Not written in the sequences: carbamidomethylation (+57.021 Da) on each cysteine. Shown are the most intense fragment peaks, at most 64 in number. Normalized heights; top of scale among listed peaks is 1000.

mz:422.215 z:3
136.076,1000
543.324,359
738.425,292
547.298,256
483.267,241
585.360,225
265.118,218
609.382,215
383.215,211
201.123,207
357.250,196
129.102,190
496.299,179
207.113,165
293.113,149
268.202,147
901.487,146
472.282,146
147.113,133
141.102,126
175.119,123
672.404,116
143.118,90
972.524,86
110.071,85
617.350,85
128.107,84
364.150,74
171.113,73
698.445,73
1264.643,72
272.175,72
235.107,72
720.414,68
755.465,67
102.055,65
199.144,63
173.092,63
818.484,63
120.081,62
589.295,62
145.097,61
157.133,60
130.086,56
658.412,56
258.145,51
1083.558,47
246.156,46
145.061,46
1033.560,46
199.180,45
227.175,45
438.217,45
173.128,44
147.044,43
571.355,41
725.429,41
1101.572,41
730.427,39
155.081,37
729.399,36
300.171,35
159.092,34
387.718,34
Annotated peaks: 175.119 is y1+ +R, 246.156 is y2+ +A, 383.215 is y3+ +H, 496.299 is y4+ +I, 609.382 is y5+ +L, 738.425 is y6+ +E, 901.487 is y7+ +Y, 972.524 is y8+ +A, 1101.572 is y9+ +Q(deam), 293.113 is b2+ +YQ(deam), 364.150 is b3+ +A, 720.414 is y6-H2O+, 1083.558 is y9-H2O+, 265.118 is a2+, 199.180 is int. LI-CO, 207.113 is int. AY-CO, 227.175 is int. LI, 235.107 is int. AY, 102.055 is Imm-E, 110.071 is Imm-H, 136.076 is Imm-Y
Proposed sequence: YQ(deam)AYELIHAR
Assignment confidence: 98%
Chemical formula: C58H85N15O17; Theoretical neutral mass: 1263.6248 Da; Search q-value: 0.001; Precursor neutral mass: 1263.623 Da

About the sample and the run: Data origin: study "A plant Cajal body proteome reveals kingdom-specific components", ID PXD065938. The biological source of the sample is Nicotiana benthamiana. Conditions of this sample: material: leaf nuclear fractions and isolated Cajal bodies; extract: fluorescence-activated sorted nuclei and particles, crosslink reversed; method: label-free, Orbitrap Exploris 480, top20 HCD; pooled peak list. The digestion used trypsin. These are deconvoluted peaks, so an ion of higher charge, the precursor included, can appear at its 1+ m/z.